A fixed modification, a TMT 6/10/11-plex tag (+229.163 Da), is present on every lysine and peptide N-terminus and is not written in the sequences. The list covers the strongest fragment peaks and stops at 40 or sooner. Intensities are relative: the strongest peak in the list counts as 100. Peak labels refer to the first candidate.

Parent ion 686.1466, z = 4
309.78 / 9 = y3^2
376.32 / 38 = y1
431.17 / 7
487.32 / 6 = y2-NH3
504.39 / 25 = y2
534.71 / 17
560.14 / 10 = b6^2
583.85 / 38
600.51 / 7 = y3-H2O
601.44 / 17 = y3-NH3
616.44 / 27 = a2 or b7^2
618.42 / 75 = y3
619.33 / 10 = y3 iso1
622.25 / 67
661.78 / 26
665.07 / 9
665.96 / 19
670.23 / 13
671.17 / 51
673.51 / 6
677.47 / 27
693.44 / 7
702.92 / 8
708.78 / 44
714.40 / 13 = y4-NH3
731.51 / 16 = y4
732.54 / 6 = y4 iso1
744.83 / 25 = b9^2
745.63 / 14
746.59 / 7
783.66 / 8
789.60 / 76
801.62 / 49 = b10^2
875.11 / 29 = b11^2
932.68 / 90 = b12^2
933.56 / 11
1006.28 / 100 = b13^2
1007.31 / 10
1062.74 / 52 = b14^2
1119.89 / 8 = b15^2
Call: GKPYLTLEQLM[Oxidation]DFINQK, 0.99
Mods: oxidation on M11
Chemical formula: C117[13C]12H208N25[15N]3O34S
Calculated monoisotopic mass: 2740.5442 Da
Explained intensity: 57%
Bond coverage: 9 of 16
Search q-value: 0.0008
From protein: 1-phosphatidylinositol 4,5-bisphosphate phosphodiesterase beta-3 (PLCB3, Q01970)
Protein positions: 237-253
Residues the ladder does not order: G1-T6, L7-Q9

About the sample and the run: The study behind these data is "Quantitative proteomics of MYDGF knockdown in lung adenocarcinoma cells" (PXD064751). Derived from Homo sapiens. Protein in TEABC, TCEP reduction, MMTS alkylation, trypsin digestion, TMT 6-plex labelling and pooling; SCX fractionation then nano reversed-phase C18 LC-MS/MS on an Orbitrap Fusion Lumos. Proteolysis was carried out with trypsin. The peptide ions were fragmented by CID; the mass spectrometer was Orbitrap Fusion Lumos. The fragment scans are low resolution (about ±0.5 m/z).